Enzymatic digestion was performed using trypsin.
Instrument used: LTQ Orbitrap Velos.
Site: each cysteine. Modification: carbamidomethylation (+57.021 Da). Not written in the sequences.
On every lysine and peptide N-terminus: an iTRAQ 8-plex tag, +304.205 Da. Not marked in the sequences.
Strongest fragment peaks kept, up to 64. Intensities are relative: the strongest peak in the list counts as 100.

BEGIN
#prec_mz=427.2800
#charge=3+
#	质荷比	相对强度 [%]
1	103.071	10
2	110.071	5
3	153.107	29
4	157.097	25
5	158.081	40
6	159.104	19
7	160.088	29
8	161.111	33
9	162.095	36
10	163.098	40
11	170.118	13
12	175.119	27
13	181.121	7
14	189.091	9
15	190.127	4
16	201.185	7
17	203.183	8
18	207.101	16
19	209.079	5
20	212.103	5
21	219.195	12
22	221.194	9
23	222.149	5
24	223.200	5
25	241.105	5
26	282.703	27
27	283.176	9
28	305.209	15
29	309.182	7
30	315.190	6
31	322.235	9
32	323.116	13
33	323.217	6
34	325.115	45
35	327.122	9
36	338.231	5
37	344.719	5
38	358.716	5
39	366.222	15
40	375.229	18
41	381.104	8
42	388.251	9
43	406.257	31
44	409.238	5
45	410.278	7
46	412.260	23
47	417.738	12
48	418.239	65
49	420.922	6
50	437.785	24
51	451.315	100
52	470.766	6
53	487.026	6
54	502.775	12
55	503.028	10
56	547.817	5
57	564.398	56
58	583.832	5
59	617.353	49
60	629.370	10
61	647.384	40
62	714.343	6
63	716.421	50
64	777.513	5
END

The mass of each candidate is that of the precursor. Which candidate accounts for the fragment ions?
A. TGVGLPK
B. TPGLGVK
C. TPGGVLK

TPGGVLK (C).

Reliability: very high
Peak assignments: y(1)+ = 451.315, y(2)+ = 564.398, y(2)++ = 282.703, y(5)+ = 777.513, y(6)++ = 437.785, b(1)+ = 406.257, b(4)+ = 617.353, b(5)+ = 716.421, int. PGG = 212.103, tag ion = 305.209